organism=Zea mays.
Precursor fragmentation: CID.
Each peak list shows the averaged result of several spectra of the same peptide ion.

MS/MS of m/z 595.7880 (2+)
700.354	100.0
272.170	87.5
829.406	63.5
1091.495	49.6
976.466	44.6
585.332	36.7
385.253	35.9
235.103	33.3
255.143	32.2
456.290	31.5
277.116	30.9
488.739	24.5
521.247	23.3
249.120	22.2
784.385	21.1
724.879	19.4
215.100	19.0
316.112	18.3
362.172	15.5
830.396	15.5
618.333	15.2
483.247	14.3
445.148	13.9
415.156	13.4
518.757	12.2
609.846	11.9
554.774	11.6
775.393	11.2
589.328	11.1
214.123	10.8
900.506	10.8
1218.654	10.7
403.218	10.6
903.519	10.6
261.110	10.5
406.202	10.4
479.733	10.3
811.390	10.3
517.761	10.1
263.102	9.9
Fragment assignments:
272.170 y2
385.253 y3
456.290 y4
585.332 y5
700.354 y6
829.406 y7
976.466 y8
488.739 y8^2
1091.495 y9
215.100 b2
362.172 b3
255.143 y2-NH3
811.390 y7-H2O
406.202 y7-H2O^2
479.733 y8-H2O^2
235.103 internal DF-CO
249.120 internal FE-CO
263.102 internal DF
277.116 internal FE
316.112 internal DEA
445.148 internal EDEA
830.396 y7 iso1
Best match: VDFEDEALPR (0.99)
Modified residues: none | Share of listed intensity explained: 75%